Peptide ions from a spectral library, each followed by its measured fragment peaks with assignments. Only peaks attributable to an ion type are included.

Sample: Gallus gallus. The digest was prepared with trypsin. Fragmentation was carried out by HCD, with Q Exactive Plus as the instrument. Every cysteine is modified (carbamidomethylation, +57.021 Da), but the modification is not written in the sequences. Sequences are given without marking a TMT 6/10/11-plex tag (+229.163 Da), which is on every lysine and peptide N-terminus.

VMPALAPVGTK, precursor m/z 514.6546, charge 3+
141.101 6 PA-CO internal
169.096 6 PA internal
169.133 59 PV-CO internal
197.128 17 PV internal
230.169 37 cleaved tag
254.149 6 PVG internal
258.671 3 y3-H2O++
301.242 9 a1
308.205 3 y4-H2O++
329.237 30 b1
356.729 6 y5-H2O++
365.735 17 y5++
376.274 36 y1
460.277 64 b2
477.323 13 y2
534.343 94 y3
557.325 3 b3
600.370 15 a4
615.400 6 y4-H2O
628.367 100 b4
633.409 31 y4
712.452 6 y5-H2O
713.456 15 a5
730.466 39 y5
741.450 58 b5
784.489 5 a6
812.485 32 b6
Assignment confidence: 99%